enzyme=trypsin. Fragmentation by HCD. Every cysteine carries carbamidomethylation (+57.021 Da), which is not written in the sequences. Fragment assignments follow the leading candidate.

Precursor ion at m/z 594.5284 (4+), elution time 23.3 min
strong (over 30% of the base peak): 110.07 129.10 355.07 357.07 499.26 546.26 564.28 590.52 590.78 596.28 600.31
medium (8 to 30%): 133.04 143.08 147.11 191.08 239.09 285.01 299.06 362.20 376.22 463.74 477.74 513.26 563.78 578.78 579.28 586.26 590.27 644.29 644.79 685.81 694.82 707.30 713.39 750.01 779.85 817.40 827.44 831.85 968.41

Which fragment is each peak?
147.11	y1 +K
362.20	y3 +NT
499.26	y4 +H
600.31	y5 +T
713.39	y6 +L
827.44	y7 +N
779.85	y13^2
129.10	b2^2 +KK
817.40	b8
477.74	b9^2 +H
513.26	b10^2 +A
578.78	b11^2 +M
644.29	b12^2 +M
694.82	b13^2 +T
831.85	b15^2 +CN
685.81	b13-H2O^2
590.27	parent-NH3^4
110.07	imm. H
133.04	imm. C(cam)
579.28	b11^2 isotope
590.52	parent-NH3^4 isotope
590.78	parent-NH3^4 2nd isotope
644.79	b12^2 isotope

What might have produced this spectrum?
#1 KKDGSETAHAMMTCNLTHNTK	very high

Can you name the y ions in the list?
y1, y3, y4, y5, y6, y7 and y13.

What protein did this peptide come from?
3'-5' RNA helicase YTHDC2 (YTHDC2, Q9H6S0), residues 104 to 124.

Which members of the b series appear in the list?
b2, b8, b9, b10, b11, b12, b13 and b15.

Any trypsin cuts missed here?
Total missed: 2 (after K1 and K2).